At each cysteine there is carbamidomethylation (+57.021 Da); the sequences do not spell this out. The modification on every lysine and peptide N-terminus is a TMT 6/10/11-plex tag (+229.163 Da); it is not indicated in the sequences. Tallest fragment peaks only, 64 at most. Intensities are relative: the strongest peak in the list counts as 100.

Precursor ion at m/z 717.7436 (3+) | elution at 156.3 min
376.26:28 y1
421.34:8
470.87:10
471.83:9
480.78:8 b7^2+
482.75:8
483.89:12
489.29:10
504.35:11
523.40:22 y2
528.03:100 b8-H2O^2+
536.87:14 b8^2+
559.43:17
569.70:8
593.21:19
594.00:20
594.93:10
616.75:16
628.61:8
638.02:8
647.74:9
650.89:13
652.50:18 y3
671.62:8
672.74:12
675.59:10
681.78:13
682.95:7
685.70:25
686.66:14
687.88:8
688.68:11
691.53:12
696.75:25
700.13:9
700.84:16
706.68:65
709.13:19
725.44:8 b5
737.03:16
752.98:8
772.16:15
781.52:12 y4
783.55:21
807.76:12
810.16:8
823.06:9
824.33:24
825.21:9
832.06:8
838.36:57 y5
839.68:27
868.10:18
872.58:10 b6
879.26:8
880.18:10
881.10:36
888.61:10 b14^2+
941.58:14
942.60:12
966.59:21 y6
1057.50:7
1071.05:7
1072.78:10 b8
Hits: {"IAPTIFSILQGEEM[Oxidation]K": "99%"}
PTMs: oxidation on M14
Molecular formula: C92[13C]8H165N19[15N]2O28S
Precursor mass error: +1.3 ppm
Bond coverage: 10 of 14
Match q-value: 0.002
Protein match: Radial spoke protein 7 (PAPYR_8777, A0ABQ8UDY9)
Protein positions: 299-313
Taxon: Paratrimastix pyriformis

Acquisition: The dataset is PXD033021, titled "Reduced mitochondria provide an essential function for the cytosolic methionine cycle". The sample was prepared from Paratrimastix pyriformis. Sample conditions: material: cells; tmt channels: differential centrifugation subcellular fractions (LOPIT). enzyme=trypsin. For these measurements the instrument was Orbitrap Fusion and fragmentation was done by CID. Fragments were measured at unit resolution, so match them within 0.5 m/z.